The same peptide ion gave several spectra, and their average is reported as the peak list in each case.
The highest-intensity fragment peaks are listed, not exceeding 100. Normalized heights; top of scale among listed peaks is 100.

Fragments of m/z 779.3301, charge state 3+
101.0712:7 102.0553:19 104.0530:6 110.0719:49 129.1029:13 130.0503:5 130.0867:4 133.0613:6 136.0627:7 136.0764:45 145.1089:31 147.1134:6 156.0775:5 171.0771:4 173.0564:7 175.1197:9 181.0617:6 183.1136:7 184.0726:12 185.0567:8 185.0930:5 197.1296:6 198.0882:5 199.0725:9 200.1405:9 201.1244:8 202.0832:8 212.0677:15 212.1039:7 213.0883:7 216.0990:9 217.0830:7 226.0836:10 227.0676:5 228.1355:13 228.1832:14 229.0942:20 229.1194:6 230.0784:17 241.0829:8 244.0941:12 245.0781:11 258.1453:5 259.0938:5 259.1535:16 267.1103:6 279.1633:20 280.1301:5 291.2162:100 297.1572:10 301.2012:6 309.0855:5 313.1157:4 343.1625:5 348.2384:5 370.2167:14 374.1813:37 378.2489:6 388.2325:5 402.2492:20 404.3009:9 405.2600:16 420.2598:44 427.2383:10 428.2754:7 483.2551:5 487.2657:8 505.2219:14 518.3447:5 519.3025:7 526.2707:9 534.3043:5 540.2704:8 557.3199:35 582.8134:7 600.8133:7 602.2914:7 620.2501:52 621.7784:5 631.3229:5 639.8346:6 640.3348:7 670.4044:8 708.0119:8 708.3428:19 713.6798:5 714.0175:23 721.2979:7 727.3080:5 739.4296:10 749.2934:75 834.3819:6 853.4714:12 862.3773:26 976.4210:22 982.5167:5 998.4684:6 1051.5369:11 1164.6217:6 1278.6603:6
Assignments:
291.22 y1
420.26 y2
557.32 y3
279.16 y3(2+)
670.40 y4
259.15 b1
374.18 b2
505.22 b3
620.25 b4
749.29 b5
862.38 b6
976.42 b7
402.25 y2-H2O
739.43 y5-H3PO4
370.22 y5-H3PO4(2+)
853.47 y6-H3PO4
427.24 y6-H3PO4(2+)
982.52 y7-H3PO4
721.30 a5
834.38 a6
200.14 IN-CO internal
216.10 EN-CO internal
217.08 DE-CO internal
226.08 EN-H2O internal
227.07 DE-H2O internal
228.14 IN internal
244.09 EN internal
245.08 DE internal
267.11 HE internal
102.06 E immonium
104.05 M immonium
110.07 H immonium
145.11 whole tag
Proposed sequence: (+144.10)-NDMDEINIS(+79.97)ENS(+79.97)LHEK(+144.10)
How sure: 0.99
Modifications: an iTRAQ 4-plex tag on the N-terminus, phosphorylation on S9, phosphorylation on S12 and an iTRAQ 4-plex tag on K16
Elemental formula: C84[13C]6H148N24[15N]2O40P2S
Calculated monoisotopic mass: 2334.9684 Da
Intensity explained: 56%
Backbone bonds with an ion: 11 of 15
Stretches of unproven order: I8-S12

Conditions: The sample was sourced from Plasmodium falciparum. Precursor fragmentation: HCD.